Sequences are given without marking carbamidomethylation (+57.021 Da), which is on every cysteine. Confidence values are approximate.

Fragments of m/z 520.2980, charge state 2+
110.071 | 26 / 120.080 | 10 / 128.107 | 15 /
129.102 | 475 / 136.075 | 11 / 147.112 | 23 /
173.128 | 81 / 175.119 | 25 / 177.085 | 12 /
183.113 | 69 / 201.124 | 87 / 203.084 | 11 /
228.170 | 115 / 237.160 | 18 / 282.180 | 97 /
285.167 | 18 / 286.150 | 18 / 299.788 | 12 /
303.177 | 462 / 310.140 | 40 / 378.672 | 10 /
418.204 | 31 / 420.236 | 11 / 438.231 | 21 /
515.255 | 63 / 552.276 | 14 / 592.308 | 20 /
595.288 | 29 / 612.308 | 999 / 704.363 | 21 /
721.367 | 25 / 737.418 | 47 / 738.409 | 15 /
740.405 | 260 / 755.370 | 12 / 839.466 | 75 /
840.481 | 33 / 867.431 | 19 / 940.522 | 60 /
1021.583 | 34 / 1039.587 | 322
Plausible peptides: {"VTVKPPDQR": "confident"}
Modified residues: none
Monoisotopic mass: 1038.5822 Da
Explained intensity: 78%
Cleavages seen: 8 of 8
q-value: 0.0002
Precursor neutral mass: 1038.581 Da
Annotation: y5 = 612.31, y2 = 303.18, precursor = 1039.59, y6 = 740.41, VK internal = 228.17, b3-H2O = 282.18, b2 = 201.12, a2 = 173.13, y7 = 839.47, b2-H2O = 183.11, y4 = 515.26, y8 = 940.52, b7 = 737.42, PPD internal = 310.14, y3 = 418.20, y5-NH3 = 595.29, y1 = 175.12, KPPD internal = 438.23, y2-NH3 = 286.15, y2-H2O = 285.17, y7^2+ = 420.24

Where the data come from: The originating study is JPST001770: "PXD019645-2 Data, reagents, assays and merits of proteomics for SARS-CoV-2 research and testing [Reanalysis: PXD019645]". Peptides were generated by digestion with trypsin. The mass spectrometer was Orbitrap Fusion Lumos.